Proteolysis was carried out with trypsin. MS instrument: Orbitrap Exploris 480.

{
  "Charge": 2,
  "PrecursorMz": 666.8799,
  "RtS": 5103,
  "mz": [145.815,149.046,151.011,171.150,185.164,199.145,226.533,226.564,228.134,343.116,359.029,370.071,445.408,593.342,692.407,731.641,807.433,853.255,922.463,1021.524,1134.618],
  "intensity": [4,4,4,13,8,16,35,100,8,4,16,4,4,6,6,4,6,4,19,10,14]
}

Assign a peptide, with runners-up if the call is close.
VVLVDDVLFTGR
Certainty: confident, 99%

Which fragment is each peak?
ion	m/z
a2	171.15
b2	199.15
y5	593.34
y6	692.41
y7	807.43
y8	922.46
y9	1021.52
y10	1134.62

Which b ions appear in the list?
b2.

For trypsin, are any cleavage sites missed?
Missed cleavages: none.

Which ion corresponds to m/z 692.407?
At m/z 692.407 the ion is y6, which denotes the last 6 residues (VLFTGR), charge 1+.

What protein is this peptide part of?
Bifunctional protein PyrR (pyrR, A0A172T0V8, Fervidobacterium pennivorans), residues 94 to 105 (other genes whose proteins hold it: 1).